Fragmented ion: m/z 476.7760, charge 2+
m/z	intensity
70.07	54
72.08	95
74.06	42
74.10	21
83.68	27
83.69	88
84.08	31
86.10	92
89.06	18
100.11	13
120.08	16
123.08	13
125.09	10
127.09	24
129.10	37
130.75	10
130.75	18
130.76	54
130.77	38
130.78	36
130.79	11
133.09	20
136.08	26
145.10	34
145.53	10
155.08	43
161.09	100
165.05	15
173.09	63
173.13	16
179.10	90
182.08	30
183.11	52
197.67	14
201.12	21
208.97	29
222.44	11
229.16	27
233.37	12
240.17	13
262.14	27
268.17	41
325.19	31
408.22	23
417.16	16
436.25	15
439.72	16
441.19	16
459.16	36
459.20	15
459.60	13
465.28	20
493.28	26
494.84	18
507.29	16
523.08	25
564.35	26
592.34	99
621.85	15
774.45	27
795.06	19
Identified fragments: 161.09 (y2+), 262.14 (y3+), 155.08 (b2+), 268.17 (b3+), 325.19 (b4+), 493.28 (b6+), 592.34 (b7+), 774.45 (b9-H2O+), 127.09 (a2+), 240.17 (a3+), 465.28 (a6+), 564.35 (a7+), 436.25 (PLGPA internal), 70.07 (imm. P), 72.08 (imm. V), 74.06 (imm. T), 86.10 (imm. L/I)
Sequence: GPLGPAVVTAA, 99%
PTMs: none; Elemental formula: C43H73N11O13; Intensity explained: 41%; Precursor neutral mass: 951.537 Da; Stretches of unproven order: G1-P2, P5-A6

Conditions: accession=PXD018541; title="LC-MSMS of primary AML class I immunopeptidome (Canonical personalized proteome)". Biological source: Homo sapiens. The sample: material: leukemic blasts; clinical group: acute myeloid leukemia; extract: MHC class I peptides. Digestion protocol: none (no protease). Mass spectrometer: Q Exactive HF.